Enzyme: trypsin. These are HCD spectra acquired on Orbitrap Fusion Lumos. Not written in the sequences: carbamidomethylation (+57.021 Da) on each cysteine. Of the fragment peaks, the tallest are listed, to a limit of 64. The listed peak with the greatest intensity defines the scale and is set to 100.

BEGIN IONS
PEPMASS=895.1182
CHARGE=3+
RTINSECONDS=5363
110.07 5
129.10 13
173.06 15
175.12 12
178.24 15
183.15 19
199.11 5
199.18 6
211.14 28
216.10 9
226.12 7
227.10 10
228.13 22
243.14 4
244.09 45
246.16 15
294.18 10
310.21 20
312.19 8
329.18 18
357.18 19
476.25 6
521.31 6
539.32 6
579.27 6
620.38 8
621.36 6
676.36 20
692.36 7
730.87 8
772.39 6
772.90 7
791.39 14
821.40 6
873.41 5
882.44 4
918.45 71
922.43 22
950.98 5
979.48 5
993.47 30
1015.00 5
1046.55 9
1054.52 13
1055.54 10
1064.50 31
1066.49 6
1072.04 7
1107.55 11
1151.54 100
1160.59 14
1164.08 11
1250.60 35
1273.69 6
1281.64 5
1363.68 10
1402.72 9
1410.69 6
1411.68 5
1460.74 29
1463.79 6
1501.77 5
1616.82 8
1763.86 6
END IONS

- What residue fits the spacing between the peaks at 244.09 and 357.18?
  The residue matching the gap of 113.09 is leucine or isoleucine (L/I), residue mass 113.08.

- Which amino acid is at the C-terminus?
  Arginine, symbol R.

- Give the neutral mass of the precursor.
  That works out to 2682.333 Da: (m/z − 1.00728) × 3.

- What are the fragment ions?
  immonium H 110.07, b2 173.06, y1 175.12, a3 216.10, b3 244.09, y2 246.16, b4 357.18, y5 579.27, y6 692.36, y7 821.40, y15++ 882.44, y8 918.45, y16++ 950.98, y17++ 979.48, y18++ 1015.00, y9 1046.55, y19++ 1072.04, y20++ 1107.55, y10 1160.59, y21++ 1164.08, y11 1273.69, b13 1281.64, y12 1402.72, y13 1501.77, y14 1616.82, y15 1763.86

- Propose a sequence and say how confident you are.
  DGAILANAGHFDVEINKPELMAMAR
ID confidence: secure, 99%
Other possibilities: none in contention
Likely also present: LNTPLVSAAMDTVTEAR (2+, m/z 894.96): b2 228.13, b3 329.18, y4 476.25, b5 539.32, y6 676.36, y7 791.39, y8 922.43, y9 993.47, y10 1064.50, y11 1151.54, y12 1250.60, y13 1363.68, y14 1460.74